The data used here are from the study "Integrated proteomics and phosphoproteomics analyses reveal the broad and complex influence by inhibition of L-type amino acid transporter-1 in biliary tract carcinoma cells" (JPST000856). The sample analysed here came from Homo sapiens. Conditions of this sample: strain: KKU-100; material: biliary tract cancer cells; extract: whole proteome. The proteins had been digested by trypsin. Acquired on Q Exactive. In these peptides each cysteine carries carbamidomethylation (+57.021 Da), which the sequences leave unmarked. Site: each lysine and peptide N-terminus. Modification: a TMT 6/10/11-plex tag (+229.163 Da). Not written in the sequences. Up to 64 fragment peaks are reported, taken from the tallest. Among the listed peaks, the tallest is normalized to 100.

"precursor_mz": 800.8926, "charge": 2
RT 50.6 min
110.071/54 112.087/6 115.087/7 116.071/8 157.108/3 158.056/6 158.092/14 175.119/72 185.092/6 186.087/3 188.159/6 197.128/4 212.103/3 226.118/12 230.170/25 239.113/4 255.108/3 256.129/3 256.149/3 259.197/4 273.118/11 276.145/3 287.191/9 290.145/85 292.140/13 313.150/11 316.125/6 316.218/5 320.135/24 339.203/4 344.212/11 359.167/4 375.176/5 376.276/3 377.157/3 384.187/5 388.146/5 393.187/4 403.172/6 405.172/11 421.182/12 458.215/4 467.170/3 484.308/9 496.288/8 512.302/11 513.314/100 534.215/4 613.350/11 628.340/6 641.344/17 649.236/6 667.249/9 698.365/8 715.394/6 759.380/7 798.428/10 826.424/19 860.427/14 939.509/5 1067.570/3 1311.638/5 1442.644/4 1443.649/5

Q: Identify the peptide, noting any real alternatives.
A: GGPAEGQLQEN(deam)DR (confidence 99%)

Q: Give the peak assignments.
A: y1 (175.119), y2 (290.145), y3 (405.172), y4 (534.215), b1 (287.191), b2 (344.212), b4 (512.302), b5 (641.344), b6 (698.365), b7 (826.424), b8 (939.509), b9 (1067.570), b11 (1311.638), y1-H2O (157.108), y1-NH3 (158.092), y2-NH3 (273.118), y3-NH3 (388.146), a1 (259.197), a2 (316.218), a4 (484.308), a5 (613.350), a7 (798.428), internal GPA (226.118), imm. R-NH3 (112.087), intact tag (230.170)

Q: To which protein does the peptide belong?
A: Tight junction protein 1 (TJP1, Q07157), residues 62 to 74.

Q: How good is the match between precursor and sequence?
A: The expected m/z is 800.8919, making the error +0.9 ppm.

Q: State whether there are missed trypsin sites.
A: It has none.

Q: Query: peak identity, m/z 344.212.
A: That peak, m/z 344.212, is b2: the first 2 residues (GG), charge 1+.